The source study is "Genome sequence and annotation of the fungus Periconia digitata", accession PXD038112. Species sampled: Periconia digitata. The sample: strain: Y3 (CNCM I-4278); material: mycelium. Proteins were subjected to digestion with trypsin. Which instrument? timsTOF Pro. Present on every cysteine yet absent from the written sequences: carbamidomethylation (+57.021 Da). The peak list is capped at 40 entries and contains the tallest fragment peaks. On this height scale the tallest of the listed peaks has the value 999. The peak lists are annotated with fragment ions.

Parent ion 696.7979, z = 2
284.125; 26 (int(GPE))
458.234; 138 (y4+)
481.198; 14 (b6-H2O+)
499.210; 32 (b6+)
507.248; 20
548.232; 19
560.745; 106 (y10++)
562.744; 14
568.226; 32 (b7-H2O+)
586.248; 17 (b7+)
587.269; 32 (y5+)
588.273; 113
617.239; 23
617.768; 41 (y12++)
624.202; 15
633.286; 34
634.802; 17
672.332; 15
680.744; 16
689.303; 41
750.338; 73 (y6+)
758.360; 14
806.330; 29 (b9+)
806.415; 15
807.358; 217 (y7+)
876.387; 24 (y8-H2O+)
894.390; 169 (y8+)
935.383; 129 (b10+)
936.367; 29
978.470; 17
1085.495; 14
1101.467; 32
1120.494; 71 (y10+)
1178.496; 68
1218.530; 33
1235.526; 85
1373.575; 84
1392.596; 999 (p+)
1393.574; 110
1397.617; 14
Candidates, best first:
1. ASGGPESGYEPEGR (confidence 99%)
Mods: none
Calculated monoisotopic mass: 1391.5953 Da
Error: -10.1 ppm
Intensity explained: 72%
Backbone bonds with an ion: 7 of 13
Observed mass: 1391.581 Da
Residues the ladder does not order: A1-S2, P5-E6, P11-R14